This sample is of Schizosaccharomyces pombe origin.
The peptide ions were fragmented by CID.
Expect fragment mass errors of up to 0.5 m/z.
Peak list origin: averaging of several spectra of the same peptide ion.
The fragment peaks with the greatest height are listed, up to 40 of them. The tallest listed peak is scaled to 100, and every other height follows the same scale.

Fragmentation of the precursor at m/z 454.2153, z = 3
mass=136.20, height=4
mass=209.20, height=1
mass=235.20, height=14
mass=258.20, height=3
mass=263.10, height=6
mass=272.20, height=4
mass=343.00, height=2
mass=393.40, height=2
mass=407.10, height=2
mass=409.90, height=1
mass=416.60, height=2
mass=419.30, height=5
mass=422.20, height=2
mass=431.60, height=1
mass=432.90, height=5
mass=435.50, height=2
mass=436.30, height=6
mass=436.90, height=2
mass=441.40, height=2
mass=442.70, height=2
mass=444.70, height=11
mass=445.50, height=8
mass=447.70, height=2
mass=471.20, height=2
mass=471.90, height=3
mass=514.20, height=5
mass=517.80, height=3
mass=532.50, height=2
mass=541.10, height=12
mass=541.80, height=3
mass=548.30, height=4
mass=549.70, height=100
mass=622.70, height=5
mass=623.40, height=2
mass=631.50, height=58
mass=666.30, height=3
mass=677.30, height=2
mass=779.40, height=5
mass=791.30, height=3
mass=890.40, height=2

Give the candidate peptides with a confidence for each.
VYAHVNEEM[Oxidation]PR (secure, 99%)

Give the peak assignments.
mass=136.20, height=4 [immonium Y]
mass=209.20, height=1 [n/a]
mass=235.20, height=14 [a(2)]
mass=258.20, height=3 [n/a]
mass=263.10, height=6 [b(2)]
mass=272.20, height=4 [y(2)]
mass=343.00, height=2 [n/a]
mass=393.40, height=2 [n/a]
mass=407.10, height=2 [n/a]
mass=409.90, height=1 [n/a]
mass=416.60, height=2 [n/a]
mass=419.30, height=5 [y(3)]
mass=422.20, height=2 [n/a]
mass=431.60, height=1 [n/a]
mass=432.90, height=5 [n/a]
mass=435.50, height=2 [n/a]
mass=436.30, height=6 [n/a]
mass=436.90, height=2 [n/a]
mass=441.40, height=2 [n/a]
mass=442.70, height=2 [n/a]
mass=444.70, height=11 [n/a]
mass=445.50, height=8 [n/a]
mass=447.70, height=2 [n/a]
mass=471.20, height=2 [b(4)]
mass=471.90, height=3 [b(8)++]
mass=514.20, height=5 [y(8)++]
mass=517.80, height=3 [n/a]
mass=532.50, height=2 [n/a]
mass=541.10, height=12 [y(9)-H2O++ or y(9)-NH3++]
mass=541.80, height=3 [n/a]
mass=548.30, height=4 [y(4)]
mass=549.70, height=100 [y(9)++]
mass=622.70, height=5 [n/a]
mass=623.40, height=2 [n/a]
mass=631.50, height=58 [y(10)++]
mass=666.30, height=3 [b(6)-H2O]
mass=677.30, height=2 [y(5)]
mass=779.40, height=5 [n/a]
mass=791.30, height=3 [y(6)]
mass=890.40, height=2 [y(7)]

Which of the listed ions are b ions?
b2, b4 and b8.

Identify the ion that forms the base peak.
The annotation at m/z 549.70 is y(9)++, which stands for the last 9 residues (AHVNEEMPR), charge 2+.

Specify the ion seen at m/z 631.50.
The peak at m/z 631.50 is the ion y(10)++, which here means the last 10 residues (YAHVNEEMPR), charge 2+.

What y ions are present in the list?
y2, y3, y4, y5, y6, y7, y8, y9 and y10.